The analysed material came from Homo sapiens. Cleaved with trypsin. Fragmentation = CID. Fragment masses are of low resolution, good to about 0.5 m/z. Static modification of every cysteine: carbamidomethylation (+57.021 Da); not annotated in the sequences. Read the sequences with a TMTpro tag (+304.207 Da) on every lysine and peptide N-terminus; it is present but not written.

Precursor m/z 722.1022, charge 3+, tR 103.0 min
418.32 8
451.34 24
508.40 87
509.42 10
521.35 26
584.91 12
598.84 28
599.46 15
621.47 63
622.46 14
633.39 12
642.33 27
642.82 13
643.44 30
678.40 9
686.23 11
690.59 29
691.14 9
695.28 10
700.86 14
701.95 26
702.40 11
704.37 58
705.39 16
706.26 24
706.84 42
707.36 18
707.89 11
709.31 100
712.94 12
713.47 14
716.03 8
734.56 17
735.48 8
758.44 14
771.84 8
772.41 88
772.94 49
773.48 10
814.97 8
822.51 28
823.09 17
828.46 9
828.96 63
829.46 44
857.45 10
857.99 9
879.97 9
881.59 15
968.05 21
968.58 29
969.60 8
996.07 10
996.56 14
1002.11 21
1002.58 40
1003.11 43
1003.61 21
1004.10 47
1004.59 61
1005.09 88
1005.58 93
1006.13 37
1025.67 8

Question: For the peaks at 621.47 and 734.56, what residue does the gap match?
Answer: Here the gap is 113.09, a match for leucine or isoleucine (L/I) with its residue mass of 113.08.

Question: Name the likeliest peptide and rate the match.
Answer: TDKGWSFLLGK, probability 0.99

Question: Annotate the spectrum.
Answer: 772.41 [b8^2] | 508.40 [y2] | 828.96 [b9^2] | 621.47 [y3] | 968.58 [y6] | 598.84 [b5^2] | 822.51 [y9^2] | 642.33 [b6^2] | 521.35 [b2] | 451.34 [y1] | 734.56 [y4] | 881.59 [y5] | 622.46 [y3 iso1] | 857.45 [b10^2] | 509.42 [y2 iso1] | 879.97 [y10^2] | 716.03 [b7^2] | 735.48 [y4 iso1] | 969.60 [y6 iso1]